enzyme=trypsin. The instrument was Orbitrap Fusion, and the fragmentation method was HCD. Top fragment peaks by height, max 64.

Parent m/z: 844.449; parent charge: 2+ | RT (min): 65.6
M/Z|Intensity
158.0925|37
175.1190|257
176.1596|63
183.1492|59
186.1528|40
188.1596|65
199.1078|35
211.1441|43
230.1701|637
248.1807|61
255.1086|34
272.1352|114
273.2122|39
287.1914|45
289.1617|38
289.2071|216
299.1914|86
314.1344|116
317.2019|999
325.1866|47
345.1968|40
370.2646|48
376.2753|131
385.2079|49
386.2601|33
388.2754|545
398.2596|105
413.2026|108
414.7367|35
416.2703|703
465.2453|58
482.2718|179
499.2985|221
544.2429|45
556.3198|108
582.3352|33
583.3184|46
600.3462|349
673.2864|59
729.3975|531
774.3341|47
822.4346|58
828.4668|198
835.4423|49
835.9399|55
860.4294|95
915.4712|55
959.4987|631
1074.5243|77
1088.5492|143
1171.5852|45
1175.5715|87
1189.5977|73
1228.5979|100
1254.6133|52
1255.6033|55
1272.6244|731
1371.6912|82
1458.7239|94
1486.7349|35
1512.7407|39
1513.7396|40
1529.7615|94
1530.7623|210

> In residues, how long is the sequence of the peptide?
It contains 13 residues.

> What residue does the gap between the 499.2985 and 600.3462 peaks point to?
Observed 101.0477, residue mass 101.0477, matched to threonine (T).

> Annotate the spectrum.
158.0925 y1-NH3, 175.1190 y1, 183.1492 internal-PL-CO, 199.1078 internal-PT, 211.1441 internal-PL, 230.1701 intact tag, 272.1352 y2-NH3, 289.1617 y2, 289.2071 a1, 314.1344 internal-PTD, 317.2019 b1, 325.1866 internal-PLN, 388.2754 a2, 398.2596 b2-H2O, 413.2026 internal-VPTD, 416.2703 b2, 482.2718 y4-NH3, 499.2985 y4, 544.2429 internal-PTDVM, 582.3352 y5-H2O, 583.3184 y5-NH3, 600.3462 y5, 673.2864 internal-PTDVME, 729.3975 b5, 828.4668 b6, 835.4423 precursor-H2O 2+, 835.9399 precursor-NH3 2+, 860.4294 y7, 959.4987 b7, 1074.5243 y9, 1088.5492 b8, 1171.5852 b9-H2O, 1175.5715 y10, 1189.5977 b9, 1254.6133 y11-H2O, 1255.6033 y11-NH3, 1272.6244 y11, 1371.6912 y12

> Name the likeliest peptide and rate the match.
[TMT6plex]-SVPTDVMETPLNR (firm, 99%)

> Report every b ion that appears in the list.
b1, b2, b5, b6, b7, b8 and b9.

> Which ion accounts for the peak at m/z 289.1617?
Identity of m/z 289.1617: y2 - the last 2 residues (NR), charge 1+.

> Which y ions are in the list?
y1, y2, y4, y5, y7, y9, y10, y11 and y12.

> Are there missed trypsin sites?
None.